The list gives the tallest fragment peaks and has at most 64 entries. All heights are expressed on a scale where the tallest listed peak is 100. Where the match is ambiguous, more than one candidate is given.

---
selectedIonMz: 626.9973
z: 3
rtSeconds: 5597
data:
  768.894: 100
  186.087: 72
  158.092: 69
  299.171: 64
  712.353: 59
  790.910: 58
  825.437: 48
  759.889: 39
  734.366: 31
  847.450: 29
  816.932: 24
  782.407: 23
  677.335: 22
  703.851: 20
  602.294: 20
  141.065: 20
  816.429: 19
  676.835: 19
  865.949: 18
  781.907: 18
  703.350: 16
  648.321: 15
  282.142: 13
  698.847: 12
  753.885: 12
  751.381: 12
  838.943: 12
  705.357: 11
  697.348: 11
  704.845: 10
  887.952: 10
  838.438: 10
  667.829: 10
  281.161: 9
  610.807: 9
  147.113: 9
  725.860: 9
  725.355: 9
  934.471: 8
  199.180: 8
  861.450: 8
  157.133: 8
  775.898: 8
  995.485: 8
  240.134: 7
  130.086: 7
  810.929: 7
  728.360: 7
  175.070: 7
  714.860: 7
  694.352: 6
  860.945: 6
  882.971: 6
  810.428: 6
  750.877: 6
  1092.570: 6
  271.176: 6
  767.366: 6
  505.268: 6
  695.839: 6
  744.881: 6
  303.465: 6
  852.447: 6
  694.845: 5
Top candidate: NAILATGSRPIELPNFK + a calcium ion in place of two protons (+37.947 Da) (site open) (prob. 90%)
Protein: Dihydrolipoyl dehydrogenase (BATR1942_05075, A0ABM5LVS4); Position in protein: 142-158; Neutral mass: 1877.970 Da
Fragment matches: 147.113 (y(1)), 995.485 (y(8)), 648.321 (y(11)^2), 698.847 (y(12)^2), 734.366 (y(13)^2), 790.910 (y(14)^2), 847.450 (y(15)^2), 882.971 (y(16)^2), 186.087 (b(2)), 299.171 (b(3)), 130.086 (y(1)-NH3), 610.807 (y(10)-H2O^2), 725.355 (y(13)-H2O^2), 725.860 (y(13)-NH3^2), 781.907 (y(14)-H2O^2), 838.438 (y(15)-H2O^2), 838.943 (y(15)-NH3^2), 281.161 (b(3)-H2O), 282.142 (b(3)-NH3), 158.092 (a(2)), 271.176 (a(3)), 782.407 (y(14)-H2O^2 iso1)

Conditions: Origin (species): Bacillus atrophaeus ATCC 9372. The sample: strain: ATCC 9372; material: spores; extract: SDS-PAGE single band, trypsin digest. Proteolytic enzyme: trypsin. Data were collected on Q Exactive HF.